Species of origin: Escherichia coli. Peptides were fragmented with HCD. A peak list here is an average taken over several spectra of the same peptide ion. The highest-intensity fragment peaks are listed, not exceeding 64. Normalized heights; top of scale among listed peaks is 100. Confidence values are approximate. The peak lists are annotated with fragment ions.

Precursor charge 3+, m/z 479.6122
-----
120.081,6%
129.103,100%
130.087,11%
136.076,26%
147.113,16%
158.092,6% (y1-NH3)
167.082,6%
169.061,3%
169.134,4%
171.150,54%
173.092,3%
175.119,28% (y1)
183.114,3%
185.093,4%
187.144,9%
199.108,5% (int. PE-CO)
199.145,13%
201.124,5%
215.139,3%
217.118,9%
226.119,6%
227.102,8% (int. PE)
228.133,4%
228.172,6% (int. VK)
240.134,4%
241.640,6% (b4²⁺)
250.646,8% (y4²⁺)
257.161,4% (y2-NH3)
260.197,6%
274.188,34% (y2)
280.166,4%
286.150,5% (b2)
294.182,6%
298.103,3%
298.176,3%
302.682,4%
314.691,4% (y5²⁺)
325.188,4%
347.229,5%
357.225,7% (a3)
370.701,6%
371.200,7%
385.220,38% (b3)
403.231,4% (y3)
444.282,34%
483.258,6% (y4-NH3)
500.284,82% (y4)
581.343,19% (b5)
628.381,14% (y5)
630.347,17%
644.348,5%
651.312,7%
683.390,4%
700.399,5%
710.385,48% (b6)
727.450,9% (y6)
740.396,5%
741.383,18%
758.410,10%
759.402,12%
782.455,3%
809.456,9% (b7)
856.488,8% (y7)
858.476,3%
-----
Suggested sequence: REVPVEVKPEVR, near certain
Bonds covered: 10 of 11
Source protein: Autonomous glycyl radical cofactor (grcA, P68066)
Protein positions: 55-66
Taxon: Escherichia coli